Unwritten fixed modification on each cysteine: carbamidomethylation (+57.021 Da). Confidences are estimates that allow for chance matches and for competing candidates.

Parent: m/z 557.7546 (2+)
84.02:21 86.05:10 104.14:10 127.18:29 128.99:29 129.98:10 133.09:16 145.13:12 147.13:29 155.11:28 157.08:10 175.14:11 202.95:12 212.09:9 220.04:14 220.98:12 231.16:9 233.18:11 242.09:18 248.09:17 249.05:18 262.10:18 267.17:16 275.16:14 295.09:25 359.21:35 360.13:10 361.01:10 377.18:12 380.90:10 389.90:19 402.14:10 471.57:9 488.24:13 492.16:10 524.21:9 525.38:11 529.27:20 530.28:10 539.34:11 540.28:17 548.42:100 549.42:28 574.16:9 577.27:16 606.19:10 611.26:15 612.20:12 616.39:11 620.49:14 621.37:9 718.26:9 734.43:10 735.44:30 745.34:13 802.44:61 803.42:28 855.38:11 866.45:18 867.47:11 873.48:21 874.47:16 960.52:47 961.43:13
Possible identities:
1) GPSAGEQEPDK (confident, 99%)
Molecular formula: C45H71N13O20
Calculated monoisotopic mass: 1113.4938 Da
Precursor error: +0.7 ppm
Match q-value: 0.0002
Protein: Isoform 2 of Methionine aminopeptidase 2 (METAP2, P50579-2)
Position in protein: 47-57
Taxon: Homo sapiens
Neutral mass: 1113.495 Da
Residues whose order the peaks leave open: none
Peak labels:
ion	m/z
y1	147.13
y2	262.10
y3	359.21
y4	488.24
y5	616.39
y6	745.34
y7	802.44
y8	873.48
y9	960.52
y10++	529.27
b2	155.11
b3	242.09
b4-H2O	295.09
a2	127.18
precursor-H2O++	548.42
y3 13C	360.13
y7 13C	803.42
y9 13C	961.43

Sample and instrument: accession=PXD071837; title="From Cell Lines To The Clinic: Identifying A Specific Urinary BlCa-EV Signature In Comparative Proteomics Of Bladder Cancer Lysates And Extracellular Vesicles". The sample under study is from Homo sapiens. Digest: trypsin. Instrument used: Orbitrap Eclipse. Fragmentation used: HCD. Expect fragment mass errors of up to 0.5 m/z.